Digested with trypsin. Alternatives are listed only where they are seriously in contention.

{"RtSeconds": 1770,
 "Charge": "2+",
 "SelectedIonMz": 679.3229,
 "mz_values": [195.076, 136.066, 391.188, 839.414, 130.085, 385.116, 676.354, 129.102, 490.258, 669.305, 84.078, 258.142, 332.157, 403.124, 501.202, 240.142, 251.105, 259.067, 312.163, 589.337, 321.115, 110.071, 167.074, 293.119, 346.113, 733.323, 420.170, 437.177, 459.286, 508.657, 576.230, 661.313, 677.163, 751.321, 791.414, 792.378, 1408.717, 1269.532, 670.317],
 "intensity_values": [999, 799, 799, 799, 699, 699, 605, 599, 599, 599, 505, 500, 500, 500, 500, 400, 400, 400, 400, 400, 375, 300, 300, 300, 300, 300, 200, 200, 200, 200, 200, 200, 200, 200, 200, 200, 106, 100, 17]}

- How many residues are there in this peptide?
  12 residues in total.

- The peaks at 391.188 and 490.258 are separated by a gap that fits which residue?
  That is a gap of 99.070, so it matches valine (V) (residue mass 99.068).

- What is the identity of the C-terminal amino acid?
  K = lysine.

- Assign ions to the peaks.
  * 391.188 = y3 +DEK
* 490.258 = y4 +V
* 589.337 = y5 +V
* 676.354 = y6 +S
* 839.414 = y7 +Y
* 420.170 = b4
* 129.102 = y1-H2O
* 130.085 = y1-NH3
* 258.142 = y2-H2O
* 259.067 = b2-NH3
* 346.113 = b3-NH3
* 403.124 = b4-NH3
* 501.202 = b5-H2O
* 751.321 = b7-H2O
* 670.317 = precursor-H2O²⁺
* 251.105 = YS internal

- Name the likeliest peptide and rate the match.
  QM[Oxidation]SGVYSVVDEK
Posterior probability: 99%

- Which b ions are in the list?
  b4.